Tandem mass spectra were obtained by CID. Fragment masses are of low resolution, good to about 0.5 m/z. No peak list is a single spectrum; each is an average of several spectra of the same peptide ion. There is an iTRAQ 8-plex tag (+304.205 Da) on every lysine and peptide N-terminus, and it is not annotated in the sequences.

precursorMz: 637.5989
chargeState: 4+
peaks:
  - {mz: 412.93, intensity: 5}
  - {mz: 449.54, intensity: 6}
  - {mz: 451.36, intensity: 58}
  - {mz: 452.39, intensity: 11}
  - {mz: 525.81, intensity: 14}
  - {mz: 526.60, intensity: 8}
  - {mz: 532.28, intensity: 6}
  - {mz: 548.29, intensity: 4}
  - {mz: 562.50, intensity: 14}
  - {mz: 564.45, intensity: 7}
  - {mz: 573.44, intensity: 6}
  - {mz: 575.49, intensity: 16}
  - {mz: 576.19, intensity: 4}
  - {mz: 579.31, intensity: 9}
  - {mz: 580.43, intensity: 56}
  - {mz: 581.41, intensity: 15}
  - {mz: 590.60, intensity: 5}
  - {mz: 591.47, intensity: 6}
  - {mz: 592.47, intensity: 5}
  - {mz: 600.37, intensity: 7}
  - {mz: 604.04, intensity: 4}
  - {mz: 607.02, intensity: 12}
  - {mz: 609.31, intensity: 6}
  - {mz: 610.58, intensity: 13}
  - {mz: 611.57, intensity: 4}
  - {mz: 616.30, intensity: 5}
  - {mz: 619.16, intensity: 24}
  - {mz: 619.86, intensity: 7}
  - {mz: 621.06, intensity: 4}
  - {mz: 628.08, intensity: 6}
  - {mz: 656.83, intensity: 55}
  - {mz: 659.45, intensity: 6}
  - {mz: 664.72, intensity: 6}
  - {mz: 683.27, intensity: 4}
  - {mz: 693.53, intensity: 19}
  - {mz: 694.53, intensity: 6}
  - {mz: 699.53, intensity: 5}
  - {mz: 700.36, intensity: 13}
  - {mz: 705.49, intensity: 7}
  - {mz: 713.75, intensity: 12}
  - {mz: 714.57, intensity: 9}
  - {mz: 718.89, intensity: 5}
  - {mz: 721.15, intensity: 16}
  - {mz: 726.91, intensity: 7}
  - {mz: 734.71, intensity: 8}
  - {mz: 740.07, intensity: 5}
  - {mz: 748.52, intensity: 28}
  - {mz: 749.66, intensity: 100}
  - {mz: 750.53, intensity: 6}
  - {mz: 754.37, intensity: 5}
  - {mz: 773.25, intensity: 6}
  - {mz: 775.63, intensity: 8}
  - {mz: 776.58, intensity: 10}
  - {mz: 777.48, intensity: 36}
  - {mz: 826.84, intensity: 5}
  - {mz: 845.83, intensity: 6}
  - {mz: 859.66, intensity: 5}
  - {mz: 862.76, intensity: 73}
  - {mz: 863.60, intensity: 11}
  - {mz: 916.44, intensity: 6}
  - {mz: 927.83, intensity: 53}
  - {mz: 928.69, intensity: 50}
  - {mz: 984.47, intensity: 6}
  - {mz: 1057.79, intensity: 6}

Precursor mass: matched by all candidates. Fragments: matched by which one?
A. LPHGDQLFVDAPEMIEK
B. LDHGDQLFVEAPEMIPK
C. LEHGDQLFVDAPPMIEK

A
Ion matches (b and y): 13 for A, 5 for B and 7 for C.

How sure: near certain, 99%
Marked peaks: 451.36 y1 +K, 580.43 y2 +E, 693.53 y3 +I, 525.81 y6(2+) +PEM, 619.16 y8(2+) +DA, 607.02 b8(2+), 656.83 b9(2+) +V, 713.75 b10(2+) +D, 749.66 b11(2+) +A, 927.83 b14(2+) +PEM, 562.50 y2-H2O, 862.76 y12(2+) or b13(2+), 452.39 y1+i, 581.41 y2+i, 694.53 y3+i